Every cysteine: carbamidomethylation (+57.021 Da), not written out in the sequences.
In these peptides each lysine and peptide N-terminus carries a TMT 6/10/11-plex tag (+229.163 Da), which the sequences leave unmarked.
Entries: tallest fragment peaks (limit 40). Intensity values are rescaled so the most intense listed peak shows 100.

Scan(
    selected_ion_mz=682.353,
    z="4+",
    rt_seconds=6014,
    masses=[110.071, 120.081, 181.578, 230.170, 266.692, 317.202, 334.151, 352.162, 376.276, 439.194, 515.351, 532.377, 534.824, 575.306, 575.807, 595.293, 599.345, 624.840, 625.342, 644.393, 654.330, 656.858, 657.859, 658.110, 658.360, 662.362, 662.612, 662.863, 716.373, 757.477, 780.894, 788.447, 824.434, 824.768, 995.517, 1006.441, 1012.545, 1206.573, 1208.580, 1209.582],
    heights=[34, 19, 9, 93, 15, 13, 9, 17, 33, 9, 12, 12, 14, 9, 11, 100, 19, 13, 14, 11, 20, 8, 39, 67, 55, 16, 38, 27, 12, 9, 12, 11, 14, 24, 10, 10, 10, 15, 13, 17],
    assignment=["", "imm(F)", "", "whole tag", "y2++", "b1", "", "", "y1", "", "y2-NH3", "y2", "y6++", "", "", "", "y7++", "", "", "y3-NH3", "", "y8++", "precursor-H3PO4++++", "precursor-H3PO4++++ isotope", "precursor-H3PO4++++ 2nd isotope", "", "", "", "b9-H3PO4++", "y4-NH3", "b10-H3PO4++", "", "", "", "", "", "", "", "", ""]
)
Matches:
- SS[Phospho]ESLKEDDEFFLERK, 45%
- SSES[Phospho]LKEDDEFFLERK, 40%
- S[Phospho]SESLKEDDEFFLERK, 5%
Source protein: Uncharacterized protein (PF3D7_1365800, A0A5K1K961); Location: 13-28; Protein's organism: Plasmodium falciparum; Observed mass: 2725.383 Da

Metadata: Biological source: Plasmodium falciparum 3D7. Conditions of this sample: strain: 3D7 DiCre PP7-HA:loxP; material: schizonts (saponin-lysed parasite pellet); medium: RPMI 1640 with Albumax II in human erythrocytes; extract: SMOAC phosphopeptide enrichment, basic reversed-phase fractionation; tmt channels: vehicle (DMSO) vs rapamycin-induced PP7 disruption, 5 each; fraction: fraction 4. Protease: trypsin. The mass spectrometer used was Orbitrap Eclipse, with HCD as the fragmentation method.